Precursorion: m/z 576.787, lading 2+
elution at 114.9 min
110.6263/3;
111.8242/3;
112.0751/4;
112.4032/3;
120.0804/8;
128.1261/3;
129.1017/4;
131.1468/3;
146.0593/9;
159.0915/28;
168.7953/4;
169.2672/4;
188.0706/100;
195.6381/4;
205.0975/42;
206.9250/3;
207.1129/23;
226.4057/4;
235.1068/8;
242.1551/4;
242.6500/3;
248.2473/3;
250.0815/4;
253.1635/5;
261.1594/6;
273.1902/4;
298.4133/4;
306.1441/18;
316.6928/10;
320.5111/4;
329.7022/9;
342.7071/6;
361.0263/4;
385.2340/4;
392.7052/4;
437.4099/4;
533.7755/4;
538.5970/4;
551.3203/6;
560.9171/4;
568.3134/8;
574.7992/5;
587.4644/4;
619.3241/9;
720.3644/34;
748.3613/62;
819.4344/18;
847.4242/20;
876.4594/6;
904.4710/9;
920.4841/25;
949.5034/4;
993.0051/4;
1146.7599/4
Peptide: SFIRDEVTW [0.99]
Mods: none
Elemental formula: C53H77N13O16
Theoretical neutral mass: 1151.5611 Da
Taxon: Homo sapiens
Observed mass: 1151.559 Da
Ions assigned:
110.6263/3 [?];
111.8242/3 [?];
112.0751/4 [?];
112.4032/3 [?];
120.0804/8 [Imm-F];
128.1261/3 [?];
129.1017/4 [?];
131.1468/3 [?];
146.0593/9 [?];
159.0915/28 [Imm-W];
168.7953/4 [?];
169.2672/4 [?];
188.0706/100 [?];
195.6381/4 [?];
205.0975/42 [y(1)];
206.9250/3 [?];
207.1129/23 [a(2)];
226.4057/4 [?];
235.1068/8 [b(2)];
242.1551/4 [?];
242.6500/3 [?];
248.2473/3 [?];
250.0815/4 [?];
253.1635/5 [?];
261.1594/6 [?];
273.1902/4 [?];
298.4133/4 [?];
306.1441/18 [y(2)];
316.6928/10 [?];
320.5111/4 [?];
329.7022/9 [?];
342.7071/6 [?];
361.0263/4 [?];
385.2340/4 [?];
392.7052/4 [?];
437.4099/4 [?];
533.7755/4 [?];
538.5970/4 [?];
551.3203/6 [?];
560.9171/4 [?];
568.3134/8 [?];
574.7992/5 [?];
587.4644/4 [?];
619.3241/9 [b(5)];
720.3644/34 [a(6)];
748.3613/62 [b(6)];
819.4344/18 [a(7)];
847.4242/20 [b(7)];
876.4594/6 [?];
904.4710/9 [?];
920.4841/25 [?];
949.5034/4 [?];
993.0051/4 [?];
1146.7599/4 [?]

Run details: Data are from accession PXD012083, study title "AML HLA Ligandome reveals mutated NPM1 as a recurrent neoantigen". Sample species: Homo sapiens. Sample details: material: peripheral blood mononuclear cells; clinical group: acute myeloid leukemia; extract: HLA-bound peptides (immunoprecipitation). The peptides went into the measurement without being digested by a protease. Fragmented using HCD.